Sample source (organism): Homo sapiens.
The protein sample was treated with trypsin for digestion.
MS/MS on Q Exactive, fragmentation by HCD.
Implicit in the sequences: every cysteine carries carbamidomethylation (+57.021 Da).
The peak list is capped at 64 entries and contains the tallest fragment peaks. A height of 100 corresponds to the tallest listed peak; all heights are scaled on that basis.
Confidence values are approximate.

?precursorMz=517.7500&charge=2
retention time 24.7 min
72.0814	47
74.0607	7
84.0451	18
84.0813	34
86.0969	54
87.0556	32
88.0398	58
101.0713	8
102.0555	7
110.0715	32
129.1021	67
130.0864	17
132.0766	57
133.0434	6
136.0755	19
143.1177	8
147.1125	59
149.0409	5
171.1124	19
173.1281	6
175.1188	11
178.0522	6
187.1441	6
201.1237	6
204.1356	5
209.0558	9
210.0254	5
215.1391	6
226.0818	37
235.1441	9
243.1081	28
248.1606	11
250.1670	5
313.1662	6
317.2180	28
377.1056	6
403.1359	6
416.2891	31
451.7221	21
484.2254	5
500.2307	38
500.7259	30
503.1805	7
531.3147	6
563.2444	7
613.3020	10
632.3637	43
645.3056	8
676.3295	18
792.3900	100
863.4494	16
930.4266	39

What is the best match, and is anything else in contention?
NQCTDVGIK
How sure: 0.99

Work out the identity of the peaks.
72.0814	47 imm. V
74.0607	7 imm. T
84.0451	18 imm. Q-17
84.0813	34 imm. K-17
86.0969	54 imm. L/I
87.0556	32 a1
88.0398	58 imm. D
101.0713	8 imm. Q
102.0555	7 unknown
110.0715	32 unknown
129.1021	67 y1-18
130.0864	17 y1-17
132.0766	57 unknown
133.0434	6 imm. C(cam)
136.0755	19 unknown
143.1177	8 internal GI-28
147.1125	59 y1
149.0409	5 unknown
171.1124	19 internal GI
173.1281	6 unknown
175.1188	11 unknown
178.0522	6 unknown
187.1441	6 unknown
201.1237	6 unknown
204.1356	5 unknown
209.0558	9 unknown
210.0254	5 unknown
215.1391	6 unknown
226.0818	37 b2-17
235.1441	9 unknown
243.1081	28 b2
248.1606	11 unknown
250.1670	5 unknown
313.1662	6 unknown
317.2180	28 y3
377.1056	6 unknown
403.1359	6 b3
416.2891	31 y4
451.7221	21 y8-18(2+)
484.2254	5 unknown
500.2307	38 unknown
500.7259	30 unknown
503.1805	7 unknown
531.3147	6 y5
563.2444	7 unknown
613.3020	10 unknown
632.3637	43 y6
645.3056	8 unknown
676.3295	18 unknown
792.3900	100 y7
863.4494	16 unknown
930.4266	39 unknown

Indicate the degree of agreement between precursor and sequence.
Calculated m/z 517.7504 implies an error of -0.8 ppm.